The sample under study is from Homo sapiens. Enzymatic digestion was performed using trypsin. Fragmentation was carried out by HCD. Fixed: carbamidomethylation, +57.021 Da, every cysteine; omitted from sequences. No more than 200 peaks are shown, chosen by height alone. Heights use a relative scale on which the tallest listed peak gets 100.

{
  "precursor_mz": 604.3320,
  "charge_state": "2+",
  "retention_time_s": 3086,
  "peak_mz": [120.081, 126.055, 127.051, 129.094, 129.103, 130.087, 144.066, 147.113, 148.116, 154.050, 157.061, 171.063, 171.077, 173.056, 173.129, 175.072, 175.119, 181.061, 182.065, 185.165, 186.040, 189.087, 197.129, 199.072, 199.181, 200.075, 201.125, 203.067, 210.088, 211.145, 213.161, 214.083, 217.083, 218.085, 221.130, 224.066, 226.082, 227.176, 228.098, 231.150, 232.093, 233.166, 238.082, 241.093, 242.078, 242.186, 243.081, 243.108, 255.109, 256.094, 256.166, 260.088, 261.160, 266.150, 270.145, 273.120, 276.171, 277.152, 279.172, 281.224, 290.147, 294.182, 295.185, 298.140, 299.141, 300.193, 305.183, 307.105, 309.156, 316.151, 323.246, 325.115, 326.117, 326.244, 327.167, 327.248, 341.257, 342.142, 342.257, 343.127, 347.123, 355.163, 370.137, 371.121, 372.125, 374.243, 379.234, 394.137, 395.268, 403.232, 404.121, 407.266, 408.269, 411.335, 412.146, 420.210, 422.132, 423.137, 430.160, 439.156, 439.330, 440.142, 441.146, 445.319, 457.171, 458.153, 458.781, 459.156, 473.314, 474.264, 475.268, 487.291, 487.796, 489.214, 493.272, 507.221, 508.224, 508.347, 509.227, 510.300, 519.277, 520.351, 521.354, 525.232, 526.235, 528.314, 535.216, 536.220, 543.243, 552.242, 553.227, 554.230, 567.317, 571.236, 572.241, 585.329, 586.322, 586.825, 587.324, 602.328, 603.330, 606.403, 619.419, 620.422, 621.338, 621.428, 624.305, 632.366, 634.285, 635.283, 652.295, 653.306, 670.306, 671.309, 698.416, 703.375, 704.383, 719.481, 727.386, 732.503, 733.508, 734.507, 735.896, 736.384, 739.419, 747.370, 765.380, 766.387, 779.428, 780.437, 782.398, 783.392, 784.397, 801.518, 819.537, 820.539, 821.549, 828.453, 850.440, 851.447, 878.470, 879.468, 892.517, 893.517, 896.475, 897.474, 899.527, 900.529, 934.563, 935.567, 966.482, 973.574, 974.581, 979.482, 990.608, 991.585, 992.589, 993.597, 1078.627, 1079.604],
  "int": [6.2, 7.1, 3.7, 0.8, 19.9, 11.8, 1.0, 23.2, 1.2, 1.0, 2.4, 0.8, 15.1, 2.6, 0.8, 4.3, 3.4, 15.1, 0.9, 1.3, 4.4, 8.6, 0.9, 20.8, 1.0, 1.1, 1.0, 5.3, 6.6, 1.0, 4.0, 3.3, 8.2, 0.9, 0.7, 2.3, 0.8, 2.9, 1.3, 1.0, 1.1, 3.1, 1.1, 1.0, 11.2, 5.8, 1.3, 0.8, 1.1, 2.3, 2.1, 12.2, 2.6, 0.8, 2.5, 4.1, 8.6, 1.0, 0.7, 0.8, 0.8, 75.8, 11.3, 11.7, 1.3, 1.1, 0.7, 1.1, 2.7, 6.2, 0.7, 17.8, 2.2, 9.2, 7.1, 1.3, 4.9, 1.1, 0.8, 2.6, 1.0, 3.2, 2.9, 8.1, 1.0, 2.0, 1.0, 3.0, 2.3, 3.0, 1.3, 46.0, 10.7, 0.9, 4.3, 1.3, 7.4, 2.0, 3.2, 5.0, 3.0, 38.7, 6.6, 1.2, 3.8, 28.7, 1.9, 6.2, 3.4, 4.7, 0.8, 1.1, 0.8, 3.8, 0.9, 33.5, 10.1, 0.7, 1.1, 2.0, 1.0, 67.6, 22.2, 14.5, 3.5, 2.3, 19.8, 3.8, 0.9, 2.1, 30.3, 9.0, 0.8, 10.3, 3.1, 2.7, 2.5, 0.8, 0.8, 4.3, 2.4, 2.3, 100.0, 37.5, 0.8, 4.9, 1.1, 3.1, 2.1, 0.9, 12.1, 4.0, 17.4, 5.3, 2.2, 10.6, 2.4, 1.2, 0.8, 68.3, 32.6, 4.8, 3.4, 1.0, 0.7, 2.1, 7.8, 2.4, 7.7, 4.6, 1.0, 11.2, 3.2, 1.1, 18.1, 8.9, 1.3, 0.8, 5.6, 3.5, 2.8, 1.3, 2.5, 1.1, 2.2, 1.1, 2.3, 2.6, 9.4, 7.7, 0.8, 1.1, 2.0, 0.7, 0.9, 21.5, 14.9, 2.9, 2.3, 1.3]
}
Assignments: 147.113 (y1) | 294.182 (y2) | 407.266 (y3) | 520.351 (y4) | 619.419 (y5) | 732.503 (y6) | 819.537 (y7) | 934.563 (y8) | 991.585 (y9) | 1078.627 (y10) | 217.083 (b2) | 129.103 (y1-H2O) | 130.087 (y1-NH3) | 276.171 (y2-H2O) | 801.518 (y7-H2O) | 458.781 (y8-H2O^2) | 973.574 (y9-H2O) | 487.291 (y9-H2O^2) | 199.072 (b2-H2O) | 256.094 (b3-H2O) | 371.121 (b4-H2O) | 458.153 (b5-H2O) | 571.236 (b6-H2O) | 670.306 (b7-H2O) | 783.392 (b8-H2O) | 896.475 (b9-H2O) | 189.087 (a2) | 173.056 (internal GN(deam)) | 173.129 (internal SI-CO) | 175.072 (internal N(deam)S-CO) | 185.165 (internal IV-CO) | 199.181 (internal LL-CO) | 201.125 (internal SI) | 203.067 (internal N(deam)S) | 213.161 (internal IV) | 227.176 (internal LL) | 233.166 (internal LF-CO) | 242.078 (internal SGN(deam)-H2O) | 260.088 (internal SGN(deam)) | 261.160 (internal LF) | 298.140 (internal N(deam)SI-H2O) | 300.193 (internal SIV) | 316.151 (internal N(deam)SI) | 326.244 (internal IVL) | 347.123 (internal SGN(deam)S) | 374.243 (internal LLF) | 439.330 (internal IVLL) | 473.314 (internal VLLF) | 120.081 (F immonium) | 148.116 (y1 iso1) | 200.075 (b2-H2O iso1) | 218.085 (b2 iso1) | 243.081 (internal SGN(deam)-H2O iso1) | 295.185 (y2 iso1) | 299.141 (internal N(deam)SI-H2O iso1) | 327.248 (internal IVL iso1) | 372.125 (b4-H2O iso1) | 408.269 (y3 iso1) | 459.156 (b5-H2O iso1) | 487.796 (y9-H2O^2 iso1) | 521.354 (y4 iso1) | 572.241 (b6-H2O iso1) | 620.422 (y5 iso1) | 621.428 (y5 iso2) | 671.309 (b7-H2O iso1) | 733.508 (y6 iso1) | 734.507 (y6 iso2) | 784.397 (b8-H2O iso1) | 820.539 (y7 iso1) | 821.549 (y7 iso2) | 897.474 (b9-H2O iso1) | 935.567 (y8 iso1) | 992.589 (y9 iso1) | 993.597 (y9 iso2)
Peptide: ESGN(deam)SIVLLFK [99%]
Chemical formula: C55H90N12O18
Calculated mass: 1206.6496 Da
Precursor error: -0.1 ppm
Share of listed intensity explained: 64%
Protein match: E3 ubiquitin-protein ligase MYLIP (MYLIP, Q8WY64)
Residues: 244-254
Species: Homo sapiens
Precursor neutral mass: 1206.649 Da
Residues the ladder does not order: none